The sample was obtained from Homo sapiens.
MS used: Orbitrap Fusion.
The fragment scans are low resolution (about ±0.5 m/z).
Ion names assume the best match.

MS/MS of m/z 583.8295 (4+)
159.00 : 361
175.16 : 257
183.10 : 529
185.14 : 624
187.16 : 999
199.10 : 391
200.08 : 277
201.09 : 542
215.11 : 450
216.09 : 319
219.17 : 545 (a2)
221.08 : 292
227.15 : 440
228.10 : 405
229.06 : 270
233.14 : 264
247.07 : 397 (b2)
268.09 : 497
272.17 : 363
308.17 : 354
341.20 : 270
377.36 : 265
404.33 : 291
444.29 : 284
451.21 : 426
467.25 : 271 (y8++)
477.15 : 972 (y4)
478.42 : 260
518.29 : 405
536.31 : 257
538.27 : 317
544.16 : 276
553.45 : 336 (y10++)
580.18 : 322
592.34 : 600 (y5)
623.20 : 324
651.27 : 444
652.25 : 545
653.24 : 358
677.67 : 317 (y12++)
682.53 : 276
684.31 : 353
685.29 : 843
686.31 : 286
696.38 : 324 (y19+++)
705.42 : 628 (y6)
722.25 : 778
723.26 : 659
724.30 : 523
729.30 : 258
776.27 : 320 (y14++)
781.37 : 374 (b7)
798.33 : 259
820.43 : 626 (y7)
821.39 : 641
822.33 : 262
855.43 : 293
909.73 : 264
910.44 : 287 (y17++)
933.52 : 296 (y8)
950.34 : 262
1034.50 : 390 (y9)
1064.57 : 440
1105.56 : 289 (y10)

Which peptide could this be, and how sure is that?
VFMK[Label:13C(6)15N(2)]PGLPTTFATLDIDGVR[Label:13C(6)15N(4)]K[Label:13C(6)15N(2)], 99%

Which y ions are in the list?
y4, y5, y6, y7, y8, y9, y10, y12, y14, y17 and y19.

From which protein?
Gephyrin (GPHN, Q9NQX3), residues 599 to 619.

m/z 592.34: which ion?
The ion y5 accounts for m/z 592.34: the last 5 residues (DGVRK), charge 1+.

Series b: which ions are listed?
b2 and b7.